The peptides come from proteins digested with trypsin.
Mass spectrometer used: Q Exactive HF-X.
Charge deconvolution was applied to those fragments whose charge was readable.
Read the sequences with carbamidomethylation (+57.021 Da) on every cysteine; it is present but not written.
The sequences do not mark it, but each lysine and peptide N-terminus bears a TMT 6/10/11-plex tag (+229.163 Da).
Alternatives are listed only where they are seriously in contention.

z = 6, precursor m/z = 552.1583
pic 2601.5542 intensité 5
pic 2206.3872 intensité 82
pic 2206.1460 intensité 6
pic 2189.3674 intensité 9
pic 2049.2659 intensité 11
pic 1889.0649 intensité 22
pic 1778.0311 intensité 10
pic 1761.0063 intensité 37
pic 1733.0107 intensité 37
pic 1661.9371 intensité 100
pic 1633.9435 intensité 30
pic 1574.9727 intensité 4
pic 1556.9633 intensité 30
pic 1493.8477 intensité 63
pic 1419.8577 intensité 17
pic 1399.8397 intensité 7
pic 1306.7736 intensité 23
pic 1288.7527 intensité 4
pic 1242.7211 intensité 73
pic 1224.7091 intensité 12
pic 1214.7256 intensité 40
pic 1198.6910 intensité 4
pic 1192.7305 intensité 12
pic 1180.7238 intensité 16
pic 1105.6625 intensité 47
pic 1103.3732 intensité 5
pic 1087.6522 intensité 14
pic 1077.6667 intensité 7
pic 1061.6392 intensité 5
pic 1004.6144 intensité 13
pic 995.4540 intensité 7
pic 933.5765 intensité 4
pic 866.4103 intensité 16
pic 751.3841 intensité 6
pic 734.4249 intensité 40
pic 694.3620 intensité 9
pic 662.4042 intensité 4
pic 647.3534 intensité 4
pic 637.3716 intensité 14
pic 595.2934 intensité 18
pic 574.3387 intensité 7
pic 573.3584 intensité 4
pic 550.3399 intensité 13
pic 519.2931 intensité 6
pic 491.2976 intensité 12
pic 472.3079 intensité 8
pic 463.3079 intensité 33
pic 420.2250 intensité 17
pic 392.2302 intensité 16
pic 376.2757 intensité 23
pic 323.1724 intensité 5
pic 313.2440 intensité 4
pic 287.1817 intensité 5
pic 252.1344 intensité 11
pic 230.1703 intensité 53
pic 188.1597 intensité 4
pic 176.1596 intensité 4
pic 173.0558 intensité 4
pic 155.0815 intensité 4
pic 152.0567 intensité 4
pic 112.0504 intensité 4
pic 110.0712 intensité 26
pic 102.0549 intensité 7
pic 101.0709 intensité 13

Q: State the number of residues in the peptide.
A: Peptide length = 24 residues.

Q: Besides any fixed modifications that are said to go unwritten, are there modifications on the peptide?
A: None to report.

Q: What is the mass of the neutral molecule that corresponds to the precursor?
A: The m/z less the proton mass (1.00728), all multiplied by 6, is 3306.906 Da.

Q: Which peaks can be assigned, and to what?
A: b13+ = 1661.9371 | b8+ = 1242.7211 | b11+ = 1493.8477 | tag ion = 230.1703 | b7+ = 1105.6625 | y5+ = 734.4249 | a8+ = 1214.7256 | b14+ = 1761.0063 | a14+ = 1733.0107 | y2+ = 463.3079 | a13+ = 1633.9435 | H immonium = 110.0712 | y1+ = 376.2757 | y8+ = 1306.7736 | b15+ = 1889.0649 | y9+ = 1419.8577 | int. PPGPA = 420.2250 | b7-H2O+ = 1087.6522 | y4+ = 637.3716 | b6+ = 1004.6144 | y3+ = 550.3399 | Q immonium = 101.0709 | b8-H2O+ = 1224.7091 | y7+ = 1192.7305 | int. PPG = 252.1344 | int. NK = 472.3079 | a7+ = 1077.6667 | int. PPGPAV = 519.2931 | int. PGPA = 323.1724 | y8-H2O+ = 1288.7527 | int. PG = 155.0815 | int. NKT = 573.3584 | b5+ = 933.5765

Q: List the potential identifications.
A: AKSSTATHPPGPAVQLNKTPSSSK, probability 0.99

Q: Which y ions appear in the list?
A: y1, y2, y3, y4, y5, y7, y8 and y9.

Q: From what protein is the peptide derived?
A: Ribosomal RNA processing protein 1 homolog B (RRP1B, Q14684), residues 659 to 682.

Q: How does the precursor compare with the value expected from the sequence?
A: The theoretical value, m/z 552.1585, yields a relative error of -0.3 ppm.